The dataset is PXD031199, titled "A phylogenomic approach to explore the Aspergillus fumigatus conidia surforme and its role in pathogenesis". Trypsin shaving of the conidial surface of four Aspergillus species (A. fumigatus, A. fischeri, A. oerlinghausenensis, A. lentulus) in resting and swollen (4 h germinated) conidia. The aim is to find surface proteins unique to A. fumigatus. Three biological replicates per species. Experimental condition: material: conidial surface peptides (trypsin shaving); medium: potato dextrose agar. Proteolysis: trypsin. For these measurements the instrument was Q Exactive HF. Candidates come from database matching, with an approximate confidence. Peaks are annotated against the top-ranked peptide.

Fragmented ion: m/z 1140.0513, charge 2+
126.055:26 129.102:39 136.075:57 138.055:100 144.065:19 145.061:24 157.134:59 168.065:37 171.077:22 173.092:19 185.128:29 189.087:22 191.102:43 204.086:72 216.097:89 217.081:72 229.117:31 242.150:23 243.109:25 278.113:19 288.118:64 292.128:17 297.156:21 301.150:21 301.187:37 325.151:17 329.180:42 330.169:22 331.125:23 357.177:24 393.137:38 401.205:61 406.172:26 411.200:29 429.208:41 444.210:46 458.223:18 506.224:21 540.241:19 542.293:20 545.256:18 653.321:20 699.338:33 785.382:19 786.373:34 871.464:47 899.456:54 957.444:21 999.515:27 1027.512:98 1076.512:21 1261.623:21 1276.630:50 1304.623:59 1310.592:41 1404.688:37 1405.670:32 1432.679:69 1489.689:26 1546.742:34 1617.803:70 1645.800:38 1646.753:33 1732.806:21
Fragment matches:
y2 191.102
b2 185.128
b3 242.150
b4 357.177
b7 699.338
b8 786.373
b9 899.456
b10 1027.512
b12 1304.623
b13 1432.679
b14 1489.689
b16 1645.800
b17 1732.806
y2-H2O 173.092
y3-H2O 288.118
y4-H2O 401.205
a2 157.134
a4 329.180
a9 871.464
a10 999.515
a12 1276.630
a13 1404.688
a16 1617.803
internal-SGA 216.097
internal-QGG 243.109
internal-GGVS 301.150
internal-QNY 406.172
internal-DSLQ 444.210
Y immonium 136.075
Proposed sequence: AIGDARDSLQNYQGGVSGAIDTA [0.99]
Mods: none
Formula: C94H151N29O37
Monoisotopic mass: 2278.0826 Da
Share of listed intensity explained: 55%
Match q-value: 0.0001
Protein: Hydrophobic surface binding protein A (NFIA_004090, A1DK14)
Location: 36-58
Measured neutral mass: 2278.088 Da
Cleavage: one end was not made by the enzyme
Residues the ladder does not order: A1-I2, A5-D7, N11-Y12, G15-V16, G18-D21, T22-A23